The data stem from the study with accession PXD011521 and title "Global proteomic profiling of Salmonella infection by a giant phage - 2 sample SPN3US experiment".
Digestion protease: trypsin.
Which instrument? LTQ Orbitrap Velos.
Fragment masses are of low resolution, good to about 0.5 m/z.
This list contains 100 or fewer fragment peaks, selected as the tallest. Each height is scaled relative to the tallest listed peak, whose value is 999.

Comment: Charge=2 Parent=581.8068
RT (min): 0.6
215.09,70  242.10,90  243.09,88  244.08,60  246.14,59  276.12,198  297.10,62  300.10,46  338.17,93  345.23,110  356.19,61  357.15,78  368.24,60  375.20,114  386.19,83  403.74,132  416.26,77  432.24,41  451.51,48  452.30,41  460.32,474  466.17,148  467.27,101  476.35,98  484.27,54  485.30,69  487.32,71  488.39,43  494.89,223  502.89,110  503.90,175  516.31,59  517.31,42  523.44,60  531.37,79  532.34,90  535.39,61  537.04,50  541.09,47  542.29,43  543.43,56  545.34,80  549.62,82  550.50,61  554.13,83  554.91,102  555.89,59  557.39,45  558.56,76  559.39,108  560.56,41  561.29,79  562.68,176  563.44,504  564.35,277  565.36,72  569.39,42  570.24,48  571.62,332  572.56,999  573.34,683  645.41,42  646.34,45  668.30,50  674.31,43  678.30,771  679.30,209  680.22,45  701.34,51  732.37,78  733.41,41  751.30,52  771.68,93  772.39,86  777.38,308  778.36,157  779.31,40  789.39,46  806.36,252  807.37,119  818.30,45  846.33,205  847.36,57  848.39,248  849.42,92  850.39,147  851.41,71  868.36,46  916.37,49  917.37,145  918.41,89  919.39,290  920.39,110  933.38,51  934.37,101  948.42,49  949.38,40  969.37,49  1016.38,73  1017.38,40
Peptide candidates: {"VGSAAVM(ox)DAVVK": "99%"}
Modified residues: oxidation on M7; Theoretical neutral mass: 1161.6064 Da; Intensity explained: 40%; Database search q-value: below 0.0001; Residues whose order the peaks leave open: none
Peak identities: 244.08 -> b3 | 246.14 -> y2 | 297.10 -> b4-H2O | 345.23 -> y3 | 386.19 -> b5 | 416.26 -> y4 | 460.32 -> y9(2+) | 485.30 -> b6 | 503.90 -> y10(2+) | 531.37 -> y5 | 532.34 -> y11(2+) | 572.56 -> precursor-H2O(2+) | 678.30 -> y6 | 679.30 -> y6 iso1 | 777.38 -> y7 | 778.36 -> y7 iso1 | 818.30 -> b9 | 848.39 -> y8 | 849.42 -> y8 iso1 | 917.37 -> b10 | 918.41 -> b10 iso1 | 919.39 -> y9 | 920.39 -> y9 iso1 | 1016.38 -> b11 | 1017.38 -> b11 iso1